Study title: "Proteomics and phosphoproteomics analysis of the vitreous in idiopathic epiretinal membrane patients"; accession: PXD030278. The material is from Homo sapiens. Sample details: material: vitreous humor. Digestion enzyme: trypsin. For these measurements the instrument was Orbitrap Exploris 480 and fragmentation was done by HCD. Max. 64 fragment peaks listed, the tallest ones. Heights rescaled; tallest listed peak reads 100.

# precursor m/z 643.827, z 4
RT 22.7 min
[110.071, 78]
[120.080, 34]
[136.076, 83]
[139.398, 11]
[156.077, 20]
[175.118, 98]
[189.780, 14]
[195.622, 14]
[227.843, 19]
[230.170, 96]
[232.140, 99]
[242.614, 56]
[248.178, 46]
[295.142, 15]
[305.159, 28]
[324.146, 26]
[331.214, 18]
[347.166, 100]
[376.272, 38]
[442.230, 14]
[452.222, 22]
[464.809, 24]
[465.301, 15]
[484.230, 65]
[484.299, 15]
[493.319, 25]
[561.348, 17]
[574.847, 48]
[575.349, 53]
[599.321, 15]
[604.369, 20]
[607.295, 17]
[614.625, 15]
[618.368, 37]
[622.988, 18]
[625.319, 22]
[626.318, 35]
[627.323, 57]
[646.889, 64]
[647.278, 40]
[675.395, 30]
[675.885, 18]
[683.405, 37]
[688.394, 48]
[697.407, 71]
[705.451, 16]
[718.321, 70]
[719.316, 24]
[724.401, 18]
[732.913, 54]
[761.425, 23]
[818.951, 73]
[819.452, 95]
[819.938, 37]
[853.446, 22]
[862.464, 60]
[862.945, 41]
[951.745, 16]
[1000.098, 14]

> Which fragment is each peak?
immonium H: 110.071
immonium Y: 136.076
y1: 175.118
whole tag: 230.170
y2: 232.140
y4++: 242.614
y5++: 324.146
y3: 347.166
b4++: 464.809
y4: 484.230
b5++: 493.319
b6++: 574.847
b6++ 13C: 575.349
b7++: 618.368
b8++: 646.889
y5: 647.278
b9-H2O++: 688.394
b9++: 697.407
y6: 718.321
b10-NH3++: 724.401
b10++: 732.913
b11++: 761.425
b12++: 818.951
b12++ 13C: 819.452
b13-H2O++: 853.446
b13++: 862.464

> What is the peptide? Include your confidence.
(tmt)-LK(tmt)VEGYSGTAGDSMAYHN(deam)GR
Estimated confidence: confident, 99%